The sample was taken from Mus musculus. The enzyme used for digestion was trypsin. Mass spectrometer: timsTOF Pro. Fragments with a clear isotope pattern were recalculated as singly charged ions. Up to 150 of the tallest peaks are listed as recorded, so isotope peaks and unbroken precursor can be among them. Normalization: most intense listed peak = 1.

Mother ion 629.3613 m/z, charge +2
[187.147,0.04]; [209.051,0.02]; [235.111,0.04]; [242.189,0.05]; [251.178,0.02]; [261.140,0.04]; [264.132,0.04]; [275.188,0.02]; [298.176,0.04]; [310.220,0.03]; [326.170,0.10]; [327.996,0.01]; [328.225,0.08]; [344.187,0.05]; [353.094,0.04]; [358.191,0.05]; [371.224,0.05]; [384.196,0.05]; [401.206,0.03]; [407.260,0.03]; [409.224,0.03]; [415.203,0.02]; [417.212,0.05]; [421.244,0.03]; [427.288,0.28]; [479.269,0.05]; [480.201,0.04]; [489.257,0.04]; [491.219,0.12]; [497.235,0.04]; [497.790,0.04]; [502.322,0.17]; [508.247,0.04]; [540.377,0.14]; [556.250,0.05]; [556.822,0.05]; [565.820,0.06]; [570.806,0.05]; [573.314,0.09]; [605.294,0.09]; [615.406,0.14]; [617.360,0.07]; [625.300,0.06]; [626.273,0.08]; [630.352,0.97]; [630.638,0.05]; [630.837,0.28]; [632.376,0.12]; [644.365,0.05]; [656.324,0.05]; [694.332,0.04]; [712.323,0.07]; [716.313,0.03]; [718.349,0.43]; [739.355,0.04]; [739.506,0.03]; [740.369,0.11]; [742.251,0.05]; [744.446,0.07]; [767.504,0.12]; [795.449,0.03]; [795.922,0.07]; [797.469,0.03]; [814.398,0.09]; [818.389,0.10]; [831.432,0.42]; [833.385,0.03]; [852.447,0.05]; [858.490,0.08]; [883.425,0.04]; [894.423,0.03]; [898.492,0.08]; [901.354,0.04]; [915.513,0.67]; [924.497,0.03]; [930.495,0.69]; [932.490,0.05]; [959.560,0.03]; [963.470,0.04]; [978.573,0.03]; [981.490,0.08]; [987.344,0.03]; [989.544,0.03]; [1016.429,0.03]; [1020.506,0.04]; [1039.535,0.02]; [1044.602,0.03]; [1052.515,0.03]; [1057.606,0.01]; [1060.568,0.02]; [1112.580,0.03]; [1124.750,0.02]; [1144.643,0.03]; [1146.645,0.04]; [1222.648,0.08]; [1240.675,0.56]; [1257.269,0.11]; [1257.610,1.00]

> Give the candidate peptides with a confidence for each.
LK[hydroxyisobutyryl]VINLSDNR (90%)

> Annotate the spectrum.
328.225  b2
427.288  b3
491.219  y4
540.377  b4
718.349  y6
739.506  a6
767.504  b6
814.398  y7-NH3
831.432  y7
930.495  y8
1144.643  y9

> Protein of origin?
Erbin (Erbin, Q80TH2), residues 370 to 379.

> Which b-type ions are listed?
b2, b3, b4 and b6.

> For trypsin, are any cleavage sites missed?
There are none.

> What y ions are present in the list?
y4, y6, y7, y8 and y9.